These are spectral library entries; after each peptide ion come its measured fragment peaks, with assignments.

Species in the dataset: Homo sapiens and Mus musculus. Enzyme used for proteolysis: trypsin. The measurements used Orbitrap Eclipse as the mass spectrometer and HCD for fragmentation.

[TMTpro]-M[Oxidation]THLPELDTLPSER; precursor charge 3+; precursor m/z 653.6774
[
1157.59:100,
331.68:92,
622.37:64,
702.38:57 [y6],
1156.58:55 [y10],
175.12:43 [y1],
181.48:42,
227.10:41,
299.69:40,
488.25:36 [y4],
553.30:35 [b2],
489.30:35 [b2-CH4SO],
782.47:33,
931.49:31 [y8 isotope],
626.36:31 [b3-CH4SO],
1082.60:30,
930.49:29 [y8],
471.22:29 [y4-NH3],
452.25:28 [b1],
199.11:28,
345.68:26 [b3^2],
690.36:26 [b3],
451.32:25,
1147.59:25,
1146.59:24,
322.68:23,
413.20:23,
817.41:22 [y7],
309.67:19,
1060.53:19,
388.25:19,
455.21:18 [internal-PELD],
598.36:18,
305.21:17 [whole tag],
1088.62:14,
621.87:14,
1059.53:14 [y9],
1150.60:14,
313.68:13,
1152.61:12,
1087.62:12,
601.33:12 [y5],
621.43:11,
1086.61:11,
498.34:11,
230.17:11,
340.19:11 [internal-LPE],
471.29:11,
211.12:9,
185.09:9,
1081.60:9,
538.35:9,
739.44:9 [b4-CH4SO],
277.67:8,
284.16:8,
323.67:8,
1041.52:8 [y9-H2O],
662.36:8 [a3],
535.29:7 [b2-H2O],
745.41:7,
312.16:7 [internal-LDT-H2O],
579.36:7,
1270.67:7,
233.18:7,
296.12:7 [internal-PSE-H2O],
314.14:7 [internal-PSE],
388.23:7,
266.15:6,
711.45:6,
183.15:6,
461.31:6,
197.13:6,
356.23:6,
428.21:6,
336.68:6 [b3-H2O^2],
1129.57:6,
326.17:6,
290.68:6,
509.27:6,
525.30:6 [a2],
1147.73:6,
1139.57:6,
406.26:6,
608.35:6,
538.25:6,
229.12:5,
810.49:5,
418.30:5,
564.40:5,
120.08:5,
158.09:5 [y1-NH3],
181.47:5,
658.35:5,
374.17:5 [y3-NH3],
388.29:5,
805.43:5,
157.10:5,
330.17:5 [internal-LDT],
556.26:5 [internal-PELDT],
217.08:4
]
Reliability: 0.99

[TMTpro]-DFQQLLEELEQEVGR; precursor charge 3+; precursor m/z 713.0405
[
823.43:100 [b4],
695.37:84 [b3],
420.24:76 [b1],
567.31:67 [b2],
181.48:45,
1088.52:43 [y9],
584.34:37,
717.35:35 [y6],
120.08:35 [imm. F],
1201.60:35 [y10],
830.44:34 [y7],
959.48:31 [y8],
240.10:29 [internal-EQ-H2O],
588.31:26 [y5],
232.14:25 [y2],
936.51:25 [b5],
451.32:23,
412.22:23,
348.19:22,
175.12:21 [y1],
331.21:19 [y3],
243.13:19 [internal-LE],
305.21:15 [whole tag],
460.25:15 [y4],
795.43:14 [a4],
258.11:14 [internal-EQ],
259.09:13 [internal-EE],
1070.51:12 [y9-H2O],
667.37:12 [a3],
468.76:11,
656.34:10,
136.08:10,
215.14:10 [internal-LE-CO],
197.13:10,
418.30:10,
372.18:10 [internal-LEE],
941.47:9 [y8-H2O],
241.08:9 [internal-EE-H2O],
158.09:9 [y1-NH3],
215.11:9 [y2-NH3],
539.31:8 [a2],
699.34:8 [y6-H2O],
362.24:8,
369.14:8 [internal-EQE-H2O],
1314.69:8 [y11],
493.28:7,
571.28:7 [y5-NH3],
356.70:7,
919.49:7 [b5-NH3],
201.12:7 [internal-EV-CO],
1049.60:6 [b6],
531.38:6,
678.45:6,
230.17:6,
628.34:6,
199.18:6 [internal-LL-CO],
244.09:6,
292.67:6,
233.18:6,
812.41:5,
387.15:5 [internal-EQE],
354.17:5 [internal-LEE-H2O],
809.41:5,
276.13:5 [internal-FQ],
352.11:5,
314.18:5 [y3-NH3],
500.24:5 [internal-ELEQ],
908.52:5 [a5],
806.40:5 [b4-NH3],
570.30:5 [y5-H2O],
242.15:5 [internal-QL],
195.08:4,
229.12:4 [internal-EV],
284.16:4,
334.19:4,
1178.64:4 [b7],
371.19:4 [internal-LEQ],
181.48:4,
465.28:4,
387.17:4,
227.18:4 [internal-LL],
231.10:4 [internal-EE-CO],
214.15:4 [internal-QL-CO],
155.08:4,
1217.61:4,
770.36:4,
172.11:4,
213.09:4,
791.53:3,
611.26:3,
636.40:3,
323.23:3,
257.12:3 [internal-QQ],
283.67:3,
326.17:3,
446.25:3,
419.24:3,
198.09:3,
212.10:3,
388.29:3
]
Reliability: 0.99

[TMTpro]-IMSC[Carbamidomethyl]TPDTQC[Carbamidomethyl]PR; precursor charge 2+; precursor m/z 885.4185
[
661.31:100 [y5],
418.30:44 [b1],
390.30:32 [a1],
305.21:27 [whole tag],
1608.69:25,
1614.71:22,
1352.54:22 [y11],
255.15:20 [y2-NH3],
873.39:20 [y7],
181.47:17,
272.17:17 [y2],
1613.71:16,
415.18:14 [y3-NH3],
532.34:13,
603.38:13,
1612.70:12,
1221.50:11 [y10],
181.48:11,
617.28:11,
897.45:10 [b5],
230.17:10,
432.20:8 [y3],
549.34:8 [b2],
796.40:8 [b4],
1591.67:8,
230.11:8 [internal-TQ],
314.13:7 [internal-TPD],
636.37:7 [b3],
560.26:7 [y4],
1134.47:7 [y9],
856.36:6 [y7-NH3],
296.12:6 [internal-TPD-H2O],
442.19:6 [internal-PDTQ],
175.12:6 [y1],
602.22:6 [internal-PDTQC[Carbamidomethyl]],
233.18:6,
1597.69:6,
766.44:6,
213.09:6 [internal-PD],
1540.67:5,
768.41:5 [a4],
1565.67:5,
974.44:5 [y8],
390.14:5 [internal-TQC[Carbamidomethyl]],
158.09:5 [y1-NH3],
1564.67:4,
424.18:4,
575.38:4,
324.17:4,
398.15:4,
331.16:4,
759.31:4 [y6-NH3],
1570.68:4,
930.41:3,
212.14:3,
1308.52:3,
1109.53:3 [b7],
644.28:3 [y5-NH3],
304.23:3,
459.22:3,
705.39:3,
869.45:3 [a5],
1596.69:3,
1465.63:3,
643.30:3 [y5-H2O],
1595.68:3,
1569.68:3,
504.35:3,
140.08:3,
776.34:3 [y6],
738.45:2,
1567.67:2,
1177.47:2,
1594.68:2,
511.22:2,
574.23:2,
389.15:2,
286.14:2,
397.17:2,
1334.53:2 [y11-H2O],
313.15:2,
1547.65:2,
584.22:2,
525.23:2,
543.24:2 [y4-NH3],
179.17:2,
879.44:2 [b5-H2O],
289.10:2 [internal-QC[Carbamidomethyl]],
868.47:2,
1537.66:2,
1117.44:2 [y9-NH3],
361.10:2,
585.20:2,
230.15:2,
273.16:2,
354.16:2,
778.39:2 [b4-H2O],
1590.68:2,
813.36:2,
414.20:2
]
Reliability: 0.99

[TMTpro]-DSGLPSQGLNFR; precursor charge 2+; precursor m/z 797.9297
[
1175.62:100 [y11],
1433.71:62,
181.48:43,
677.38:37 [b4],
918.48:35 [y8],
1439.73:29,
1437.72:26,
175.12:23 [y1],
564.30:19 [b3],
649.38:18 [a4],
420.24:17 [b1],
451.32:17,
1416.69:17,
120.08:16 [imm. F],
901.45:14 [y8-NH3],
727.43:13,
213.16:12,
185.16:12,
606.34:11 [y5],
305.21:10 [whole tag],
233.18:10,
1088.58:10 [y10],
419.20:9 [y3-NH3],
580.36:9,
370.17:9 [internal-PSQG],
1369.73:8,
597.30:8 [internal-PSQGLN],
1422.71:8,
483.26:8 [internal-PSQGL],
455.26:8,
230.17:8,
158.09:7 [y1-NH3],
313.15:7 [internal-PSQ],
1046.54:7 [b8],
765.94:7,
1157.61:6 [y11-H2O],
305.16:6 [y2-NH3],
1375.74:6,
897.54:6,
295.14:5 [internal-PSQ-H2O],
1415.70:5,
1419.70:5,
285.16:5 [internal-GLN],
858.45:5,
322.19:5 [y2],
1031.57:5 [y9],
857.38:5,
402.18:5,
710.31:5,
734.40:5 [y6],
1273.62:5,
699.38:5,
1290.64:4,
1374.74:4,
1365.69:4,
523.78:4,
861.46:4 [b6],
271.14:4,
580.27:4,
436.23:4 [y3],
1362.68:4,
228.13:4 [internal-LN],
589.31:4 [y5-NH3],
821.42:4 [y7],
156.08:4,
730.90:4,
744.37:4,
418.30:4,
1372.74:4,
507.27:4 [b2],
1113.57:4,
469.20:4,
136.08:4,
216.10:3 [internal-SQ],
1158.59:3 [y11-NH3],
234.12:3,
179.17:3,
259.10:3,
989.52:3 [b7],
562.35:3,
884.43:3,
396.19:3,
388.29:3,
639.27:3,
232.18:3,
387.20:3,
603.38:3,
829.39:3,
185.09:3 [internal-PS],
717.37:3 [y6-NH3],
1145.61:3,
536.30:3 [a3],
143.12:3,
370.14:3,
190.10:3,
390.31:3,
466.23:3,
1347.67:2,
727.34:2,
434.26:2
]
Reliability: 0.99

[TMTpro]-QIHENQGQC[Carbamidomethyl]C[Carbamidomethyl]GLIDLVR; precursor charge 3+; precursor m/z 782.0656
[
433.27:100 [b1],
546.36:89 [b2],
387.27:64 [y3],
175.12:42 [y1],
342.21:33 [b3^2],
328.21:32,
1105.55:30 [y9],
1290.63:28 [y11],
181.47:28,
785.49:27 [y7],
518.36:23 [a2],
406.73:22 [b4^2],
945.52:20 [y8],
405.28:17 [a1],
582.36:17,
615.38:17 [y5],
451.32:16,
323.23:16,
502.30:16 [y4],
683.42:16 [b3],
653.40:16,
463.75:15 [b5^2],
305.21:15 [whole tag],
556.29:13 [b7^2],
230.17:12,
1532.73:12 [y13],
267.11:11 [internal-HE],
378.09:11 [internal-C[Carbamidomethyl]C[Carbamidomethyl]G],
711.43:10,
472.27:10,
655.42:10 [a3],
331.14:10 [internal-C[Carbamidomethyl]GL],
233.18:10,
181.48:10,
1401.66:9 [y12-NH3],
226.08:9,
468.28:9,
666.27:9,
1233.61:8 [y10],
325.11:8,
274.19:8 [y2],
1216.58:7 [y10-NH3],
229.12:7 [internal-ID],
551.81:7,
341.09:7,
728.47:7 [y6],
158.09:7 [y1-NH3],
812.46:7 [b4],
1418.68:6 [y12],
449.76:6,
527.78:6 [b6^2],
363.14:6 [internal-HEN-H2O],
166.06:6,
257.16:6 [y2-NH3],
1662.77:5 [y14 isotope],
604.40:5,
381.15:5 [internal-HEN],
398.11:5,
185.17:5 [internal-LV-CO],
754.45:5,
251.15:5 [internal-IH],
322.24:5,
416.12:5,
232.18:5,
297.12:5,
795.31:5,
213.16:5 [internal-LV],
239.11:5 [internal-HE-CO],
491.17:5 [internal-C[Carbamidomethyl]C[Carbamidomethyl]GL],
432.27:5,
441.24:5,
287.08:5,
321.07:5 [internal-C[Carbamidomethyl]C[Carbamidomethyl]],
186.09:4 [internal-QG],
581.36:4,
440.28:4,
250.08:4,
463.18:4,
926.50:4 [b5],
547.78:4 [b7-NH3^2],
1661.76:4 [y14],
392.74:4,
136.08:4,
120.08:4,
1515.70:4 [y13-NH3],
1088.53:4 [y9-NH3],
249.10:4 [internal-HE-H2O],
243.11:4 [internal-NQ],
434.26:4,
611.81:4 [b8-NH3^2],
640.39:4,
878.35:4,
485.27:4 [y4-NH3],
178.06:4,
648.26:4,
1408.68:4,
1645.75:3,
545.35:3,
1273.61:3 [y11-NH3],
218.06:3 [internal-C[Carbamidomethyl]G]
]
Reliability: 0.99